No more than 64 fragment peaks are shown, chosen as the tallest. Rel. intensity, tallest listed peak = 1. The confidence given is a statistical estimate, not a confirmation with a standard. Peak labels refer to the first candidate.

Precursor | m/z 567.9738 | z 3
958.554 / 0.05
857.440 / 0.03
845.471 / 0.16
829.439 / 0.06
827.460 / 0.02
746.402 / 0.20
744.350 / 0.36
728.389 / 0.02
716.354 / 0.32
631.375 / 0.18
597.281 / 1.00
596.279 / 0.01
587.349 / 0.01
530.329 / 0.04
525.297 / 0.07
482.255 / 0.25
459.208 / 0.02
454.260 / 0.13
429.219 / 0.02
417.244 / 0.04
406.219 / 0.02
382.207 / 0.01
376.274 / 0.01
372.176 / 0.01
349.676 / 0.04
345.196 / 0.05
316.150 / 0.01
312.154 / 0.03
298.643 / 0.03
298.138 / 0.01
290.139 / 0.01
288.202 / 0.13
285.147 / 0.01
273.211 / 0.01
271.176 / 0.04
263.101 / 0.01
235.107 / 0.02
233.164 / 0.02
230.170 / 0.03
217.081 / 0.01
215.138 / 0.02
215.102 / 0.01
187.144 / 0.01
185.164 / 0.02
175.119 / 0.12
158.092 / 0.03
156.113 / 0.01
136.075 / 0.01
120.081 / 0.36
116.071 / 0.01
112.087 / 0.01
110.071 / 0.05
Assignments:
immonium H 110.071
immonium R-NH3 112.087
immonium F 120.081
y1-NH3+ 158.092
y1+ 175.119
int(TL-CO) 187.144
int(VD) 215.102
int(TL) 215.138
int(DT) 217.081
tag ion 230.170
int(DF-CO) 235.107
int(DF) 263.101
y2-NH3+ 271.176
y2+ 288.202
b3-H2O++ 290.139
int(VDT-H2O) 298.138
int(VDT) 316.150
b1+ 345.196
y3+ 417.244
b5++ 429.219
a2+ 454.260
int(DTLE) 459.208
b2+ 482.255
y4+ 530.329
b3+ 597.281
y5+ 631.375
a4+ 716.354
y6-H2O+ 728.389
b4+ 744.350
y6+ 746.402
y7-H2O+ 827.460
a5+ 829.439
y7+ 845.471
b5+ 857.440
y8+ 958.554
Top hit: (+229.16)-DHDFLVDTLELR
Match probability: 0.99
PTMs: a TMT 6/10/11-plex tag on the N-terminus
Theoretical neutral mass: 1700.8936 Da
Bonds covered: 11 of 11
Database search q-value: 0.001
Protein match: Exosome complex component 10 (NEMVEDRAFT_v1g129645, A7SSB3)
Species: Nematostella vectensis

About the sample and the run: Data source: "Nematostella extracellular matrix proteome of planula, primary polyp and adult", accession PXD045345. The sample derives from Nematostella vectensis. Experimental condition: material: decellularized mesoglea (extracellular matrix). The protein sample was treated with trypsin for digestion. The mass spectrometer used for acquisition was Q Exactive.